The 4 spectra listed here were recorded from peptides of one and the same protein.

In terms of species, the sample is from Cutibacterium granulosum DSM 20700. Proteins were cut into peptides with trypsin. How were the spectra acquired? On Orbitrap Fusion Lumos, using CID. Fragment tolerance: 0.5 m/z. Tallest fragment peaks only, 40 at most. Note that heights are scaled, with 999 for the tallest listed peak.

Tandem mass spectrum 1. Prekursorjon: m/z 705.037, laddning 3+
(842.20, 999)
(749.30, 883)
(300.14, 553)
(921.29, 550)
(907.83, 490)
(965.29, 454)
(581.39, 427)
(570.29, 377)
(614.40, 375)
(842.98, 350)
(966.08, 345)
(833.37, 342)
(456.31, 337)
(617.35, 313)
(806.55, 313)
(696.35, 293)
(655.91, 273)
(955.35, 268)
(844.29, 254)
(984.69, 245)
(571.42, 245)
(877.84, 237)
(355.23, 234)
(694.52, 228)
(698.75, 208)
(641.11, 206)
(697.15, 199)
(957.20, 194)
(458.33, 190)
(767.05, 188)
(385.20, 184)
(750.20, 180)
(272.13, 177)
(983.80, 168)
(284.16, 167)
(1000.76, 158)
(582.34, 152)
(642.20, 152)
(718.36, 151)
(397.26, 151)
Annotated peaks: y_2 +HK = 284.16; y_3 +I = 397.26; y_5 +AI = 581.39; y_6 +L = 694.52; y_10+++ = 385.20; y_11++ +K = 641.11; y_13++ +TD = 749.30; y_14++ +W = 842.20; y_15++ +M = 907.83; y_16++ +D = 965.29; y_17++ +A = 1000.76; b_3 +LAD = 300.14; b_5 +MW = 617.35; b_6 +T = 718.36; b_7 +D = 833.37; b_13++ = 767.05; a_3 = 272.13; y_5 isotope = 582.34
Top candidate: LADMWTDKLGC(+57.02)QLAIIHK (99%)

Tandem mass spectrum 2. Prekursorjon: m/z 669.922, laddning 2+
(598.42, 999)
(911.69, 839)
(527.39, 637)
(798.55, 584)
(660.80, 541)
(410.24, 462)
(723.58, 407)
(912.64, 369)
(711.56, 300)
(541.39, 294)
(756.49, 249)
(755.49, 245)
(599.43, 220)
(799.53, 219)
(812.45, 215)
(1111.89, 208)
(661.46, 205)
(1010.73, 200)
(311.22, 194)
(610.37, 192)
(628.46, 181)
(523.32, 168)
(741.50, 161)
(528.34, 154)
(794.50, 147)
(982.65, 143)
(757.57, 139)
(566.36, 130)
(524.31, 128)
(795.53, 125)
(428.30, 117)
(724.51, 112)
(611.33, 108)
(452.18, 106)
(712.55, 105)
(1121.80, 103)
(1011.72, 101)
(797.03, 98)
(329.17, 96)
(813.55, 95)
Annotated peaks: y_5 = 527.39; y_6 +A = 598.42; y_7 +I = 711.56; y_8 +S = 798.55; y_9 +L = 911.69; y_10 +V = 1010.73; y_11 +T = 1111.89; b_3 +NLT = 329.17; b_4 +V = 428.30; b_5 +L = 541.39; b_6 +S = 628.46; b_7 +I = 741.50; b_8 +A = 812.45; b_11 +PLV = 1121.80; b_3-H2O = 311.22; b_4-H2O = 410.24; b_5-H2O = 523.32; b_6-H2O = 610.37; b_7-H2O = 723.58; b_8-H2O = 794.50; prec-H2O++ = 660.80; y_5 isotope = 528.34; y_6 isotope = 599.43; y_7 isotope = 712.55; y_8 isotope = 799.53; b_8 isotope = 813.55; y_9 isotope = 912.64; y_10 isotope = 1011.72
Top candidate: NLTVLSIAPLVAK (99%)

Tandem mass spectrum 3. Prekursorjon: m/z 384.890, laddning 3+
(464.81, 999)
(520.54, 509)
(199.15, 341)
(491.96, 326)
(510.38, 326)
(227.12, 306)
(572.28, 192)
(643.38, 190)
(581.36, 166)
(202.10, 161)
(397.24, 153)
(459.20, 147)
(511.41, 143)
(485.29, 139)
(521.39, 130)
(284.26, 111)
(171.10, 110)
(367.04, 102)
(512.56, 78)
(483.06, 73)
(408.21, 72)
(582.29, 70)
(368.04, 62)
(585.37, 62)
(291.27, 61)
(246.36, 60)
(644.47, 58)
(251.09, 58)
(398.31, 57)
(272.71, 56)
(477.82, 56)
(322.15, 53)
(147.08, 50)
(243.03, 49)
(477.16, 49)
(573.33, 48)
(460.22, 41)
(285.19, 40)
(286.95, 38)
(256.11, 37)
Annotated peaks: y_1 +K = 147.08; y_2 +H = 284.26; y_3 +I = 397.24; y_3++ = 199.15; y_4 +I = 510.38; y_5 +A = 581.36; y_5++ = 291.27; y_8++ +C(+57.02)QL = 491.96; y_9++ +G = 520.54; b_2 +LG = 171.10; b_4 +C(+57.02)Q = 459.20; b_5 +L = 572.28; b_6 +A = 643.38; b_6++ = 322.15; y_3 isotope = 398.31; b_4 isotope = 460.22; y_4 isotope = 511.41; b_5 isotope = 573.33; y_5 isotope = 582.29; b_6 isotope = 644.47
Top candidate: LGC(+57.02)QLAIIHK (99%)

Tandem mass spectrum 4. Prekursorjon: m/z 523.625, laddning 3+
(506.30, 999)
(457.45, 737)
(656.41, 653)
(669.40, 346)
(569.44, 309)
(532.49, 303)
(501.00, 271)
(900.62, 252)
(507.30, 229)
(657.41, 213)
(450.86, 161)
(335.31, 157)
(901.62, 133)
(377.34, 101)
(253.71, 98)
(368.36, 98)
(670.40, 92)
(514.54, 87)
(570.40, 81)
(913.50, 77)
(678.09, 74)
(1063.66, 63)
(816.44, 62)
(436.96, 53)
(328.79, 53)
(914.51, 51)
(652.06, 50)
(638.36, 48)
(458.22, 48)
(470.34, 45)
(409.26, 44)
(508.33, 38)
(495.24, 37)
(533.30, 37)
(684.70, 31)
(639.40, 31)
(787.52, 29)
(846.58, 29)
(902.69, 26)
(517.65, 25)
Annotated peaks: y_3 +YAR = 409.26; y_4 +P = 506.30; y_4++ = 253.71; y_5 +Y = 669.40; y_5++ = 335.31; y_6 +F = 816.44; y_7 +P = 913.50; y_7++ = 457.45; y_8++ +S = 501.00; b_4 = 470.34; b_5 +V = 569.44; b_6 +S = 656.41; b_6++ = 328.79; b_7++ +P = 377.34; b_8 +F = 900.62; b_8++ = 450.86; b_9 +Y = 1063.66; b_9++ = 532.49; b_6-H2O = 638.36; b_7-H2O++ = 368.36; prec-H2O+++ = 517.65; y_4 isotope = 507.30; b_5 isotope = 570.40; b_6 isotope = 657.41; y_5 isotope = 670.40; b_8 isotope = 901.62; y_7 isotope = 914.51
Top candidate: RITVVSPFYPYAR (99%)

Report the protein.
Ribose-phosphate pyrophosphokinase (prs, U1F756).

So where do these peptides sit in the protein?
RITVVSPFYPYAR (92-104), LADMWTDKLGCQLAIIHK (184-201), LGCQLAIIHK (192-201), NLTVLSIAPLVAK (294-306).

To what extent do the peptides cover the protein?
A total of 44 of 322 residues (14%).